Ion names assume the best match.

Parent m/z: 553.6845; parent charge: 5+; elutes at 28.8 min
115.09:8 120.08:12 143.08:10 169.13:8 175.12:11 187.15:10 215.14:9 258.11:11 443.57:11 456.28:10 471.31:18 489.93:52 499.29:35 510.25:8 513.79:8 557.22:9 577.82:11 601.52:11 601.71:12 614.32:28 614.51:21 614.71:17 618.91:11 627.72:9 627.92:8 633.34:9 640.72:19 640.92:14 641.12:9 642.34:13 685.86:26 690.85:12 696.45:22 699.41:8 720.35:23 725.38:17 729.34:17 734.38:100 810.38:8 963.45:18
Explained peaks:
y1 +R	175.12
y4 +PAK	471.31
y6 +PK	696.45
y8 2+ +SQ	456.28
y9 2+ +D	513.79
y10 2+ +Q	577.82
y11 2+ +E	642.34
y12 2+ +S	685.86
y13 2+ +P	734.38
y13 3+	489.93
b2 +AA	143.08
y11-H2O 2+	633.34
y13-H2O 2+	725.38
b9-H2O	810.38
a2	115.09
int LT-CO	187.15
int LT	215.14
int EQ	258.11
int PSEQD	557.22
Leading candidate: AAENGNGLTLEGAVPSEQDSQPKPAKR 90%
Calculated mass: 2763.3787 Da | Cleavages seen: 10 of 26 | Protein match: LIM/homeobox protein Lhx6 (LHX6, Q9UPM6) | Protein's organism: Homo sapiens | Order taken from the database: E3-V14, S20-Q21, P22-K23, P24-K26

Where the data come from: The sample was taken from Homo sapiens. Enzymatic digestion was performed using trypsin. Peptides were fragmented with HCD.